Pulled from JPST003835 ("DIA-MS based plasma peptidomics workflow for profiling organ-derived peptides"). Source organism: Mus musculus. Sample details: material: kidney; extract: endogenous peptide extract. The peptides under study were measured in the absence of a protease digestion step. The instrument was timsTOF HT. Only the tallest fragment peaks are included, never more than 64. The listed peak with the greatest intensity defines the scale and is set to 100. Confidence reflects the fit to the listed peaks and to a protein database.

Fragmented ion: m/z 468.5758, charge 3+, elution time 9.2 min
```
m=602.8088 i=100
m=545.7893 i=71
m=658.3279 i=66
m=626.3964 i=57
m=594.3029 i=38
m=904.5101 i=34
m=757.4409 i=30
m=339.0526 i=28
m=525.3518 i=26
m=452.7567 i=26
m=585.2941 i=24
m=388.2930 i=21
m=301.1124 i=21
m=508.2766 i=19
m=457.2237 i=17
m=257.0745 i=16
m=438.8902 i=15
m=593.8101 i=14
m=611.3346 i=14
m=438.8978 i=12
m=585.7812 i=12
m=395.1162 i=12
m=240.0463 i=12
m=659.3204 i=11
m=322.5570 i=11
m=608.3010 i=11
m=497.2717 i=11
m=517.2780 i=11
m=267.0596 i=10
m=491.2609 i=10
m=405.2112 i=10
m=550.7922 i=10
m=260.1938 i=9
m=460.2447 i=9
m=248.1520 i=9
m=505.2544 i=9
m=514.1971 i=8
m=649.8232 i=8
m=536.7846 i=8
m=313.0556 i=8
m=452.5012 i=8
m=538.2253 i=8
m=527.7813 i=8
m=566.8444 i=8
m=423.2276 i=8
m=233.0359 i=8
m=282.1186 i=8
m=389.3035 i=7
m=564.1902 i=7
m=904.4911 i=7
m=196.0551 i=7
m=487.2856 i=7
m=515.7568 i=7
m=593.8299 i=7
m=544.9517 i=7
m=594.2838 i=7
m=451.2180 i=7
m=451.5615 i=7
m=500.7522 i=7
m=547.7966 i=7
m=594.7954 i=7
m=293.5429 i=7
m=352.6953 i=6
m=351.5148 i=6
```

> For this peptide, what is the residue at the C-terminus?
Lysine, symbol K.

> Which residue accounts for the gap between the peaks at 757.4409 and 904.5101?
Gap: 147.0692 | Match: phenylalanine (F) | Residue mass: 147.0684

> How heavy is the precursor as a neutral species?
Mass (neutral) 1402.706 Da, computed as (m/z − 1.00728) × 3.

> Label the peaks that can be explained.
260.19 → y2
388.29 → y3
525.35 → y4
626.40 → y5
757.44 → y6
904.51 → y7
452.76 → y7(2+)
517.28 → y8(2+)
545.79 → y9(2+)
602.81 → y10(2+)
508.28 → y8-H2O(2+)
536.78 → y9-H2O(2+)
593.81 → y10-H2O(2+)
594.30 → y10-NH3(2+)
658.33 → y11-NH3(2+)
301.11 → internal NGE

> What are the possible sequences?
AQNGEFMTHKLK
Reliability: 0.99
Not ruled out: none close

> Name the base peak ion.
Ion: y10(2+). m/z: 602.8088. Corresponds to the last 10 residues (NGEFMTHKLK), charge 2+.

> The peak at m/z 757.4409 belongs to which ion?
m/z 757.4409 represents y6, namely the last 6 residues (MTHKLK), charge 1+.